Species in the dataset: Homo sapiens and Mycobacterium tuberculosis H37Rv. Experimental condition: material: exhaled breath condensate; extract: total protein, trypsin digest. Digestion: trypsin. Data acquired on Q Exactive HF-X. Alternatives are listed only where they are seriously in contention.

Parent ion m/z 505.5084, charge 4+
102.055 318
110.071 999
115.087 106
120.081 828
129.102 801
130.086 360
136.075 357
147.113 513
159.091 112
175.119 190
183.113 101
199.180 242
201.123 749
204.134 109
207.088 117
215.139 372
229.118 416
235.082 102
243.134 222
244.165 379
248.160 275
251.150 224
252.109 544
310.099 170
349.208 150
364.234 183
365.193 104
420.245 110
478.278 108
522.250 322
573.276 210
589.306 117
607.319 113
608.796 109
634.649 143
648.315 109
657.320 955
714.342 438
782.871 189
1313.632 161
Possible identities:
1. VELLHNPAFC[Cysteinyl]SLATTKR [35%]
2. none of these [65%]
Neutral mass: 2018.004 Da
Peak labels: {"110.071": "imm. H", "657.320": "y(11)++", "120.081": "imm. F", "201.123": "a(2)+", "252.109": "int HN", "714.342": "y(12)++", "229.118": "b(2)+", "215.139": "int EL-CO", "522.250": "y(13)+++", "102.055": "imm. E", "251.150": "int LH", "243.134": "int EL", "573.276": "y(9)++", "175.119": "y(1)+", "782.871": "y(13)++", "364.234": "int LLH", "1313.632": "y(11)+", "608.796": "y(10)++", "648.315": "y(11)-H2O++", "478.278": "int LLHN", "365.193": "int LHN"}